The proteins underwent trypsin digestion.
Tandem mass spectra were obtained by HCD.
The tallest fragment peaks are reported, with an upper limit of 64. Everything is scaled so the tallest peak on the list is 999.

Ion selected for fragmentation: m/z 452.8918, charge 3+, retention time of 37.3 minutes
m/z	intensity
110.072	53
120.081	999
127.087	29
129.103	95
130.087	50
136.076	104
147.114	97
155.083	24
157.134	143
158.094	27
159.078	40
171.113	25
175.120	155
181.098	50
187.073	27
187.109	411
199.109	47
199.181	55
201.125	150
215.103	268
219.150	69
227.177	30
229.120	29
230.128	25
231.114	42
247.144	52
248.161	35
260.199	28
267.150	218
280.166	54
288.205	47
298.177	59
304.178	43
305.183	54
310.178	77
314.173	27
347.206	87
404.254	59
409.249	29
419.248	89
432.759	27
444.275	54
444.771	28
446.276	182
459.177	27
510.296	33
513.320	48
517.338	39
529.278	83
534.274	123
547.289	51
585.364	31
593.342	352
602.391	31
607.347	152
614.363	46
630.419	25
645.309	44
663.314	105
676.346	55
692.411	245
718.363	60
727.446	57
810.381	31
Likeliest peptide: KGPYTFEDMIR (99%)
Theoretical neutral mass: 1355.6544 Da
Precursor error: -0.6 ppm
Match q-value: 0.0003
Measured neutral mass: 1355.654 Da
Interpreted peaks: 120.081 (immonium F), 136.076 (immonium Y), 158.094 (y(1)-NH3), 175.120 (y(1)), 288.205 (y(2)), 419.248 (y(3)), 529.278 (b(5)-H2O), 534.274 (y(4)), 547.289 (b(5)), 645.309 (y(5)-H2O), 663.314 (y(5)), 676.346 (b(6)-H2O), 810.381 (y(6))